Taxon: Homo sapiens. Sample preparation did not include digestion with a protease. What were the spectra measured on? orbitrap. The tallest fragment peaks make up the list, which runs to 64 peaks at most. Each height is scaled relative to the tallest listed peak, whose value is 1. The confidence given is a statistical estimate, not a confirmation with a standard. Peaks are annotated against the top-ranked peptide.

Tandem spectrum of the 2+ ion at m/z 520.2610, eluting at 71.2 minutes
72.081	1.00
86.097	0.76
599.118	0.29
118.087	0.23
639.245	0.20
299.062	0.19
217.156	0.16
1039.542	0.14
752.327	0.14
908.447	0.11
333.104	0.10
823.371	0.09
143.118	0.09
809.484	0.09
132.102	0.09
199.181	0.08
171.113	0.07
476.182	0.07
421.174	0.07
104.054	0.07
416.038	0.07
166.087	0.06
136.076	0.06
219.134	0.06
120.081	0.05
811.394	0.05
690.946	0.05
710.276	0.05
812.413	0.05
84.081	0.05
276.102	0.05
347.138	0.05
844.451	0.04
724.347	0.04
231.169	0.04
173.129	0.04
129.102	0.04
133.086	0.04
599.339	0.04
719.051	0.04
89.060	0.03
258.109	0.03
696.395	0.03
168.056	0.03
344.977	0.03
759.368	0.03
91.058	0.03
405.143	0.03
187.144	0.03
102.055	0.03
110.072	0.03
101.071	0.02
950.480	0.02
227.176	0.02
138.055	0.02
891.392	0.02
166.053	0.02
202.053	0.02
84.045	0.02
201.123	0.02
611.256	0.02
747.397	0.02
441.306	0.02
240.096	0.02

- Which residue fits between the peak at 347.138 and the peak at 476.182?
  The separation is 129.044, consistent with glutamate (E) at residue mass 129.043.

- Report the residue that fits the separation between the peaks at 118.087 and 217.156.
  The two peaks differ by 99.069; this matches valine (V), residue mass 99.068.

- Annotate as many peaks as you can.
  m/z 72.081: imm(V)
m/z 84.045: imm(E-H2O)
m/z 86.097: imm(L/I)
m/z 101.071: imm(Q)
m/z 102.055: imm(E)
m/z 104.054: imm(M)
m/z 118.087: y1
m/z 136.076: imm(Y)
m/z 143.118: internal-AV-CO
m/z 171.113: internal-AV
m/z 217.156: y2
m/z 240.096: internal-QE-H2O
m/z 258.109: internal-QE
m/z 276.102: internal-M[+15.9949]Q
m/z 347.138: b3
m/z 405.143: internal-M[+15.9949]QE
m/z 421.174: internal-QEY
m/z 476.182: b4
m/z 639.245: b5
m/z 752.327: b6
m/z 759.368: b7-CH4SO
m/z 823.371: b7
m/z 950.480: y8-H2O

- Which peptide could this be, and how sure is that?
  {"AM[+15.9949]QEYIAVV": "99%"}

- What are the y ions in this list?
  y1 and y2.

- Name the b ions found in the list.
  b3, b4, b5, b6 and b7.

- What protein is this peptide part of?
  Acyl-CoA-binding domain-containing protein 6 (ACBD6, Q9BR61), residues 110 to 118.

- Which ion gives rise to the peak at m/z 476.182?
  Assignment for m/z 476.182: b4, i.e. the first 4 residues (AMQE), charge 1+.